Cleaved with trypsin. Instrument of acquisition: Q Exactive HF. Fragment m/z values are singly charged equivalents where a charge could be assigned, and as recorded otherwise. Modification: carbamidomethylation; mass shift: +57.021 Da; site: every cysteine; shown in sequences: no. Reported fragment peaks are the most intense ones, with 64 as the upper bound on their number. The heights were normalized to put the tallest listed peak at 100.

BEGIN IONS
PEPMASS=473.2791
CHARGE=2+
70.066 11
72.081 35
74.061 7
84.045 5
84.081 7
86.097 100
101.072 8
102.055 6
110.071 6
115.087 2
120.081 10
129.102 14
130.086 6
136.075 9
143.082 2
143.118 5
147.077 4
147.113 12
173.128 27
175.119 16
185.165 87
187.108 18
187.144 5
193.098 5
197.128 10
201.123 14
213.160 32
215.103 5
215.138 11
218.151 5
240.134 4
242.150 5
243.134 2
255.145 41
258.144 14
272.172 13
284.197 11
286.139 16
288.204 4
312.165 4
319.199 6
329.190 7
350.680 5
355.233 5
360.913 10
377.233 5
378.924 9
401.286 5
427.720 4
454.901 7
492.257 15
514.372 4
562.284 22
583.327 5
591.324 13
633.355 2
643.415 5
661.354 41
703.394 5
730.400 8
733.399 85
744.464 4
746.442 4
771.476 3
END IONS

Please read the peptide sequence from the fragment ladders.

The precursor at m/z 473.2791 with charge 2+ has a neutral mass of 944.544 Da.

y ladder (C-terminus first), start = water + proton (19.018):
y1 175.119: +156.101 = R
y2 272.172: +97.053 = P
y3 329.190: +57.018 = G
y4 492.257: +163.067 = Y
y5 591.324: +99.067 = V
y7 733.399: +142.075 = a gap consistent with A + A
Final y -> MH+: 212.15 = perhaps L/I + V (order unknown)

The b ladder begins at 1.007 (a proton) and is read from the N-terminus:
b2 213.160: +212.153 = perhaps L/I + V (order unknown)
b3 284.197: +71.037 = A
b4 355.233: +71.036 = A

Reading, N- to C-terminus: [212.153]AAVYGPR (unresolved stretches are given as masses).

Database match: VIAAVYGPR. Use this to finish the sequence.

212.153: VI, 212.152 by calculation
Whole peptide: calculated 944.544 Da, measured 944.544.

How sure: 99%
What each peak is: {"imm(P)": 70.066, "imm(V)": 72.081, "imm(L/I)": 86.097, "int AA-CO": 115.087, "imm(Y)": 136.075, "int AA": 143.082, "y_1": 175.119, "a_2": 185.165, "b_2": 213.160, "int AAV": 242.150, "y_2-NH3": 255.145, "y_2": 272.172, "b_3": 284.197, "y_3-NH3": 312.165, "y_3": 329.190, "b_4": 355.233, "y_4": 492.257, "y_5": 591.324, "y_7": 733.399}